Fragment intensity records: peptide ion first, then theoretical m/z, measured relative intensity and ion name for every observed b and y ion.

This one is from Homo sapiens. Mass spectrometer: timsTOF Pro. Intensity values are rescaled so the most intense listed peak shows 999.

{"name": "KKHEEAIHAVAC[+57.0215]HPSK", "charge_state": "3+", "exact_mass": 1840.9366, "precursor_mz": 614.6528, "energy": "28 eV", "peakList": {"257.197": [999, "b2"], "331.198": [349, "y3"], "418.735": [614, "b7^2+"], "503.748": [999, "y9^2+"], "572.317": [698, "b10^2+"], "699.324": [470, "y6"], "756.380": [397, "b13^2+"], "793.381": [939, "y14^2+"], "798.393": [505, "y7"], "836.462": [277, "b7"], "857.428": [409, "y15^2+"], "869.430": [337, "y8"], "1006.489": [108, "y9"], "1119.573": [120, "y10"]}}

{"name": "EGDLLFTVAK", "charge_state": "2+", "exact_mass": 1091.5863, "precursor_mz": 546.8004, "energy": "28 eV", "peakList": {"218.150": [255, "y2"], "302.098": [588, "b3"], "317.218": [509, "y3"], "415.182": [98, "b4"], "418.266": [930, "y4"], "528.266": [176, "b5"], "565.334": [999, "y5"], "675.335": [186, "b6"], "678.419": [588, "y6"], "791.503": [450, "y7"], "875.451": [294, "b8"], "906.529": [509, "y8"], "946.488": [598, "b9"], "963.551": [382, "y9"]}}

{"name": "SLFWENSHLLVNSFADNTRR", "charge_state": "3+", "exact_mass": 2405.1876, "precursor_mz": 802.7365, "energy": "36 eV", "peakList": {"201.123": [547, "b2"], "273.659": [773, "y4^2+"], "348.192": [939, "b3"], "483.741": [868, "y8^2+"], "501.227": [511, "b8^2+"], "534.271": [107, "b4"], "540.763": [500, "y9^2+"], "546.311": [250, "y4"], "614.311": [321, "b10^2+"], "646.839": [939, "y11^2+"], "661.338": [333, "y5"], "663.314": [987, "b5"], "703.381": [464, "y12^2+"], "771.910": [773, "y13^2+"], "777.357": [654, "b6"], "815.426": [642, "y14^2+"], "864.389": [642, "b7"], "872.448": [535, "y15^2+"], "873.436": [107, "b15^2+"], "936.969": [820, "y16^2+"], "1030.009": [464, "y17^2+"], "1103.543": [999, "y18^2+"], "1114.532": [369, "b9"], "1292.671": [714, "y11"], "1326.684": [725, "b11"]}}

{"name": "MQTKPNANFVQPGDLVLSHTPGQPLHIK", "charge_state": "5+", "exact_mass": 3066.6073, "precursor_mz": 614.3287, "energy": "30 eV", "peakList": {"260.106": [880, "b2"], "260.197": [475, "y2"], "361.154": [514, "b3"], "397.256": [851, "y3"], "443.216": [495, "b8^2+"], "489.249": [109, "b4"], "510.340": [554, "y4"], "516.750": [999, "b9^2+"], "607.393": [475, "y5"], "664.378": [218, "y12^2+"], "713.912": [326, "y13^2+"], "770.454": [396, "y14^2+"], "771.382": [583, "b7"], "792.473": [613, "y7"], "856.478": [594, "y16^2+"], "885.425": [89, "b8"], "889.525": [594, "y8"], "905.005": [702, "y17^2+"], "990.573": [178, "y9"], "1032.493": [376, "b9"], "1039.528": [396, "b19^2+"], "1131.562": [534, "b10"], "1214.664": [524, "y11"], "1259.620": [455, "b11"], "1327.748": [188, "y12"]}}

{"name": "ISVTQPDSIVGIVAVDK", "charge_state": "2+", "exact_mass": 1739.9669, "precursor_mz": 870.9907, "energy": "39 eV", "peakList": {"262.140": [127, "y2"], "300.192": [644, "b3"], "401.239": [201, "b4"], "432.245": [469, "y4"], "529.298": [711, "b5"], "531.314": [295, "y5"], "626.351": [161, "b6"], "644.398": [60, "y6"], "701.419": [463, "y7"], "741.378": [188, "b7"], "800.488": [282, "y8"], "828.410": [329, "b8"], "1000.604": [127, "y10"], "1040.562": [194, "b10"], "1097.584": [228, "b11"], "1115.631": [94, "y11"], "1210.668": [228, "b12"], "1212.683": [999, "y12"], "1340.742": [127, "y13"], "1441.790": [315, "y14"], "1479.842": [248, "b15"], "1540.858": [194, "y15"]}}

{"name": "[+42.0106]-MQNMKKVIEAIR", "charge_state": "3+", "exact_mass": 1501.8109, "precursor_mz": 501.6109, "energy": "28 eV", "peakList": {"359.240": [635, "y3"], "488.283": [621, "y4"], "508.275": [635, "b8^2+"], "601.367": [756, "y5"], "608.315": [999, "b10^2+"], "700.435": [567, "y6"]}}

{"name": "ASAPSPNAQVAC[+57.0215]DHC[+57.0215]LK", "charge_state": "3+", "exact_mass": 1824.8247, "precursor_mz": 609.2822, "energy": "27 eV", "peakList": {"327.166": [679, "b4"], "557.286": [413, "y4"], "565.758": [639, "y9^2+"], "703.810": [599, "b14^2+"], "706.824": [546, "y12^2+"], "750.340": [573, "y13^2+"], "798.867": [999, "y14^2+"], "834.385": [146, "y15^2+"], "903.381": [266, "y7"], "1002.450": [240, "y8"], "1130.508": [386, "y9"], "1315.588": [253, "y11"]}}

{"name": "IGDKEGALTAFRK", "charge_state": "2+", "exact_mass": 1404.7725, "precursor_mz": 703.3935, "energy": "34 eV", "peakList": {"414.235": [487, "b4"], "543.277": [359, "b5"], "622.367": [819, "y5"], "735.451": [999, "y6"], "806.488": [692, "y7"], "863.510": [973, "y8"], "992.552": [256, "y9"], "1259.674": [717, "b12"]}}

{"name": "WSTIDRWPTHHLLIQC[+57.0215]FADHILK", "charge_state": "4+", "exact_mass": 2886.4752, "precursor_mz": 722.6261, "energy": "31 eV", "peakList": {"274.119": [309, "b2"], "313.187": [439, "y5^2+"], "348.706": [999, "y6^2+"], "373.281": [366, "y3"], "502.255": [414, "y8^2+"], "510.340": [503, "y4"], "625.367": [203, "y5"], "696.404": [658, "y6"], "709.342": [195, "b11^2+"], "765.884": [309, "b12^2+"], "804.440": [455, "y13^2+"], "843.472": [260, "y7"], "942.997": [366, "b15^2+"], "945.458": [89, "b7"], "1003.503": [276, "y8"], "1131.562": [162, "y9"], "1143.558": [73, "b9"]}}

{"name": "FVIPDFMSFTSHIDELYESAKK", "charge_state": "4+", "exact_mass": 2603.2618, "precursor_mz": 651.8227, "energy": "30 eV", "peakList": {"346.245": [999, "y3"], "363.195": [779, "y6^2+"], "433.277": [877, "y4"], "562.320": [341, "y5"], "719.376": [122, "b6"], "725.383": [573, "y6"], "877.933": [816, "y15^2+"], "1074.501": [122, "y18^2+"], "1082.536": [256, "y9"], "1272.597": [244, "b11"], "1419.711": [219, "y12"]}}

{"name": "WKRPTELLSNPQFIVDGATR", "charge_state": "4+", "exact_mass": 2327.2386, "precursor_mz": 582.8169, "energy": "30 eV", "peakList": {"399.716": [999, "b6^2+"], "404.225": [348, "y4"], "456.259": [281, "b7^2+"], "471.283": [595, "b3"], "512.801": [314, "b8^2+"], "519.252": [808, "y5"], "552.296": [674, "y10^2+"], "556.317": [281, "b9^2+"], "613.338": [853, "b10^2+"], "618.321": [662, "y6"], "661.864": [314, "b11^2+"], "669.383": [449, "b5"], "725.894": [359, "b12^2+"], "731.405": [662, "y7"], "878.473": [763, "y8"], "911.510": [202, "b7"], "1006.532": [494, "y9"], "1024.594": [236, "b8"], "1111.626": [213, "b9"], "1225.669": [314, "b10"]}}

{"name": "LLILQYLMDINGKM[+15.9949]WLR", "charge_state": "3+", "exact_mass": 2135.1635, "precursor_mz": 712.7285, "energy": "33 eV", "peakList": {"227.175": [874, "b2"], "340.259": [445, "b3"], "898.963": [999, "y14^2+"], "920.477": [453, "y7"], "955.505": [570, "y15^2+"], "1012.047": [304, "y16^2+"], "1103.617": [445, "b9"], "1330.744": [70, "b11"]}}

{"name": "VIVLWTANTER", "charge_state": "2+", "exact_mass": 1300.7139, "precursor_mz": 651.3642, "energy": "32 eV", "peakList": {"213.160": [509, "b2"], "312.228": [259, "b3"], "425.312": [711, "b4"], "590.289": [672, "y5"], "691.337": [999, "y6"], "877.416": [500, "y7"], "990.500": [202, "y8"], "1089.569": [307, "y9"]}}

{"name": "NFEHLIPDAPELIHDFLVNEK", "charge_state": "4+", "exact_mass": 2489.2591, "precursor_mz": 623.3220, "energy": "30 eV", "peakList": {"390.198": [791, "y3"], "489.267": [117, "y4"], "501.256": [999, "y8^2+"], "528.220": [934, "b4"], "602.351": [246, "y5"], "614.340": [311, "y10^2+"], "641.304": [545, "b5"], "678.862": [753, "y11^2+"], "727.388": [869, "y12^2+"], "749.419": [584, "y6"], "754.388": [389, "b6"], "762.906": [869, "y13^2+"], "868.946": [739, "y15^2+"], "1001.505": [143, "y8"], "1001.507": [610, "b17^2+"], "1114.589": [156, "y9"]}}